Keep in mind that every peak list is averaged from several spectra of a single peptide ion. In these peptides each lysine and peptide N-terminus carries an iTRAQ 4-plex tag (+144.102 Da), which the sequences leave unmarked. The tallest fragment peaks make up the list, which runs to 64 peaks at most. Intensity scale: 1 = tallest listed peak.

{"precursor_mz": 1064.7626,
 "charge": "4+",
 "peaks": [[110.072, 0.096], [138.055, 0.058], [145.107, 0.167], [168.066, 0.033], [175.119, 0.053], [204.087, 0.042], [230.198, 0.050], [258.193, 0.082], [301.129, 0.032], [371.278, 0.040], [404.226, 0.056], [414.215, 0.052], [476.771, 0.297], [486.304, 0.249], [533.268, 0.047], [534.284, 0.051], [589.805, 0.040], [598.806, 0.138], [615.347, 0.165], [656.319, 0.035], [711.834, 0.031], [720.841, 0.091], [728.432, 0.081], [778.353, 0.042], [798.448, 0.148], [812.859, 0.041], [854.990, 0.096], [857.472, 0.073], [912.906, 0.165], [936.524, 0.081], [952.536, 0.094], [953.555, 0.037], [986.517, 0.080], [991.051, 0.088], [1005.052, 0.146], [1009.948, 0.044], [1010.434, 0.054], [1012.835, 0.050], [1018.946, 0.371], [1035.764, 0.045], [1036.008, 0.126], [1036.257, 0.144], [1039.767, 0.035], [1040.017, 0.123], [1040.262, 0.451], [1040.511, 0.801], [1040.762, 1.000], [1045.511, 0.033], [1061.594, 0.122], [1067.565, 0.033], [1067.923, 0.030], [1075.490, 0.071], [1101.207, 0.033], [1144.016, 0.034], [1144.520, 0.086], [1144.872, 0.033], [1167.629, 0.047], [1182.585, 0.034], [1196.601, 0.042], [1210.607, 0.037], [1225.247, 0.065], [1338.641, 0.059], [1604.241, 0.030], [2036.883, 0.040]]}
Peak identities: y1 +R 175.119, y3 +QT 404.226, y4 +E 533.268, y6 +FK 952.536, y6 2+ 476.771, y7 +D 1067.565, y7 2+ 534.284, y8 +E 1196.601, y8 2+ 598.806, y9 2+ +D 656.319, y10 2+ +E 720.841, y11 2+ +D 778.353, y16 2+ 1067.923, b1 +I 258.193, b2 +L 371.278, b3 +D 486.304, b4 +E 615.347, b5 +I 728.432, b6 +E 857.472, b7 +E 986.517, b9 +HS 1210.607, b11 2+ +IK 798.448, b12 2+ +I 854.990, b13 2+ +Y 936.524, b14 2+ +H 1005.052, b15 2+ +L 1061.594, b17 2+ +PD 1167.629, y8-H2O 2+ 589.805, y10-H2O 2+ 711.834, y12-H3PO4 2+ 812.859, y14-H3PO4 2+ 912.906, y16-H3PO4 2036.883, y16-H3PO4 2+ 1018.946, y17-H3PO4 2+ 1075.490, y18-H3PO4 2+ 1144.016, a1 230.198, precursor-H3PO4 4+ 1040.262, YH internal 301.129, IYH internal 414.215, Imm-H 110.072, cleaved tag 145.107, y6 isotope 953.555, precursor-H3PO4 4+ isotope 1040.511, precursor-H3PO4 4+ 2nd isotope 1040.762, y18-H3PO4 2+ isotope 1144.520
Matches:
1. ILDEIEEHSIKIYHLPDAES[+79.9663]DEDEDFKEQTR: 99%
PTMs: phosphorylation on S20
Intensity explained: 84%
Source protein: Septin-2 (Septin2, P42208)
Order not fixed by the main ion series: H8-S9, I10-K11, P16-D17, A18-S20, F26-K27, Q29-T30

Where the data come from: Species: Mus musculus. Dissociation method: HCD.